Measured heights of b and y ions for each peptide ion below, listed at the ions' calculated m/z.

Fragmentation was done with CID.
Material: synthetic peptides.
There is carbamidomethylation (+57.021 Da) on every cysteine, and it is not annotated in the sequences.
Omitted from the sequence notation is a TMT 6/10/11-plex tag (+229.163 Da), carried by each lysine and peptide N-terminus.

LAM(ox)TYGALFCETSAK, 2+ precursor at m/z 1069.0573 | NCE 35
* mz 343.25 intensity 19 = b1
* mz 376.28 intensity 70 = y1
* mz 414.29 intensity 27 = b2
* mz 447.31 intensity 19 = y2
* mz 534.34 intensity 14 = y3
* mz 561.33 intensity 12 = b3
* mz 628.33 intensity 6 = y9++
* mz 635.39 intensity 38 = y4
* mz 662.37 intensity 20 = b4
* mz 738.37 intensity 11 = y11++
* mz 764.44 intensity 24 = y5
* mz 788.90 intensity 7 = y12++
* mz 825.44 intensity 77 = b5
* mz 862.42 intensity 15 = y13++
* mz 882.46 intensity 29 = b6
* mz 924.47 intensity 66 = y6
* mz 953.50 intensity 41 = b7
* mz 1071.53 intensity 20 = y7
* mz 1184.62 intensity 52 = y8
* mz 1213.65 intensity 19 = b9
* mz 1255.66 intensity 27 = y9
* mz 1312.68 intensity 100 = y10
* mz 1373.68 intensity 7 = b10
* mz 1475.74 intensity 34 = y11
* mz 1502.72 intensity 15 = b11
* mz 1576.79 intensity 26 = y12
* mz 1603.77 intensity 8 = b12
* mz 1690.80 intensity 4 = b13
* mz 1723.82 intensity 3 = y13
* mz 1761.84 intensity 18 = b14
* mz 1794.86 intensity 7 = y14

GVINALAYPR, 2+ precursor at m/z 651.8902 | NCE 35
* mz 272.17 intensity 16 = y2
* mz 287.19 intensity 23 = b1
* mz 386.26 intensity 42 = b2
* mz 402.72 intensity 2 = y7++
* mz 435.24 intensity 13 = y3
* mz 459.26 intensity 3 = y8++
* mz 499.34 intensity 21 = b3
* mz 506.27 intensity 14 = y4
* mz 613.39 intensity 38 = b4
* mz 619.36 intensity 38 = y5
* mz 684.42 intensity 64 = b5
* mz 690.39 intensity 18 = y6
* mz 797.51 intensity 50 = b6
* mz 804.44 intensity 40 = y7
* mz 868.55 intensity 100 = b7
* mz 917.52 intensity 51 = y8
* mz 1016.59 intensity 15 = y9
* mz 1031.61 intensity 66 = b8
* mz 1128.66 intensity 14 = b9

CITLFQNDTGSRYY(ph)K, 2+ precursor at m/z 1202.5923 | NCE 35
* mz 376.28 intensity 9 = y1
* mz 390.20 intensity 12 = b1
* mz 503.28 intensity 21 = b2
* mz 604.33 intensity 33 = b3
* mz 619.31 intensity 5 = y2
* mz 649.80 intensity 2 = y8++
* mz 717.42 intensity 33 = b4
* mz 770.85 intensity 3 = y10++
* mz 782.37 intensity 14 = y3
* mz 811.91 intensity 5 = b12++
* mz 844.39 intensity 6 = y11++
* mz 864.49 intensity 31 = b5
* mz 893.44 intensity 4 = b13++
* mz 900.93 intensity 4 = y12++
* mz 938.47 intensity 6 = y4
* mz 951.45 intensity 7 = y13++
* mz 992.54 intensity 29 = b6
* mz 1008.00 intensity 9 = y14++
* mz 1014.96 intensity 32 = b14++
* mz 1025.50 intensity 7 = y5
* mz 1082.52 intensity 15 = y6
* mz 1106.59 intensity 25 = b7
* mz 1183.57 intensity 89 = y7
* mz 1221.61 intensity 100 = b8
* mz 1298.60 intensity 8 = y8
* mz 1322.66 intensity 7 = b9
* mz 1379.68 intensity 6 = b10
* mz 1412.64 intensity 12 = y9
* mz 1466.71 intensity 3 = b11
* mz 1622.82 intensity 8 = b12
* mz 1687.77 intensity 12 = y11
* mz 1785.88 intensity 6 = b13
* mz 1800.85 intensity 7 = y12
* mz 1901.90 intensity 7 = y13

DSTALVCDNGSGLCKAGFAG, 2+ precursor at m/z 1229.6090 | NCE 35
* mz 345.20 intensity 4 = b1
* mz 432.23 intensity 6 = b2
* mz 533.28 intensity 17 = b3
* mz 604.31 intensity 42 = b4
* mz 717.40 intensity 65 = b5
* mz 779.46 intensity 10 = y6
* mz 816.47 intensity 56 = b6
* mz 939.49 intensity 20 = y7
* mz 963.47 intensity 2 = y17++
* mz 976.50 intensity 13 = b7
* mz 1019.01 intensity 47 = b15++
* mz 1052.58 intensity 6 = y8
* mz 1054.53 intensity 31 = b16++
* mz 1057.51 intensity 4 = y19++
* mz 1083.04 intensity 23 = b17++
* mz 1091.52 intensity 100 = b8
* mz 1109.60 intensity 20 = y9
* mz 1156.57 intensity 74 = b18++
* mz 1192.09 intensity 56 = b19++
* mz 1196.63 intensity 11 = y10
* mz 1205.57 intensity 11 = b9
* mz 1253.65 intensity 20 = y11
* mz 1262.59 intensity 7 = b10
* mz 1349.62 intensity 15 = b11
* mz 1367.69 intensity 88 = y12
* mz 1406.64 intensity 5 = b12
* mz 1482.72 intensity 15 = y13
* mz 1519.73 intensity 11 = b13
* mz 1642.75 intensity 52 = y14
* mz 1679.76 intensity 6 = b14
* mz 1741.82 intensity 23 = y15
* mz 1854.90 intensity 10 = y16
* mz 1925.94 intensity 6 = y17